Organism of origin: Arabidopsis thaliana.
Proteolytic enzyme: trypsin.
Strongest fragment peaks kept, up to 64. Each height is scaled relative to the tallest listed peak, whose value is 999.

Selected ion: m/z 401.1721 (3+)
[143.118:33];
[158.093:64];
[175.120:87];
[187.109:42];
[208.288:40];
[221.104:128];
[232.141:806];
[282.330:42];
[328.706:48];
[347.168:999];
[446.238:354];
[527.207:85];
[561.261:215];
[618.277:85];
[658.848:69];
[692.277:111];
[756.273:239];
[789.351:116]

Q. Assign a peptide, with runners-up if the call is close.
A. GAM[Oxidation]HNGGDVDGR
Match confidence: 99%

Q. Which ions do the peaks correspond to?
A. y3 (347.168); y2 (232.141); y4 (446.238); b8 (756.273); y5 (561.261); y8 (789.351); b8-CH4SO (692.277); y1 (175.120); y6 (618.277); b5 (527.207); y1-NH3 (158.093)

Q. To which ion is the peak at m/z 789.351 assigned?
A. m/z 789.351 is identified as y8, representing the last 8 residues (NGGDVDGR), charge 1+.

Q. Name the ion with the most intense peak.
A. The peak at m/z 347.168 is the ion y3, which here means the last 3 residues (DGR), charge 1+.